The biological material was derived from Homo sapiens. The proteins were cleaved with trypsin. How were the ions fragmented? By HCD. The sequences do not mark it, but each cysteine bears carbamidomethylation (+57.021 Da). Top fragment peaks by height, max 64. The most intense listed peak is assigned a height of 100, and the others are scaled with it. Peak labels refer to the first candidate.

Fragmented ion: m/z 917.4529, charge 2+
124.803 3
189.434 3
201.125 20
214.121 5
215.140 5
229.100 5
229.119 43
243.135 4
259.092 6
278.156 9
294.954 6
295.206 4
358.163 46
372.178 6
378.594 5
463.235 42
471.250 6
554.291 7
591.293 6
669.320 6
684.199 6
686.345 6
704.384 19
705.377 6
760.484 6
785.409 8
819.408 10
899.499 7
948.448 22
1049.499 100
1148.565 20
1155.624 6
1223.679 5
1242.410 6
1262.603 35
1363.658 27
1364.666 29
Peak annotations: 278.16 -> y2 +MK; 463.24 -> y4 +GQ; 591.29 -> y5 +Q; 704.38 -> y6 +L; 819.41 -> y7 +D; 948.45 -> y8 +E; 1049.50 -> y9 +T; 1148.57 -> y10 +V; 1262.60 -> y11 +N; 1363.66 -> y12 +T; 229.12 -> b2 +VE; 358.16 -> b3 +E; 471.25 -> b4 +L; 686.35 -> b6 +TN; 785.41 -> b7 +V; 554.29 -> b5-H2O; 669.32 -> b6-NH3; 201.13 -> a2; 214.12 -> internal NV; 215.14 -> internal LT; 243.14 -> internal EL; 259.09 -> internal EE; 372.18 -> internal EEL; 1364.67 -> y12 isotope
Potential peptides:
* VEELTNVTEDLQGQMK	almost certain, 99%
Molecular formula: C76H128N20O30S
Theoretical neutral mass: 1832.8826 Da
Precursor mass error: +4.7 ppm
Share of listed intensity explained: 88%
Bonds covered: 12 of 15
Protein's organism: Homo sapiens
Precursor neutral mass: 1832.891 Da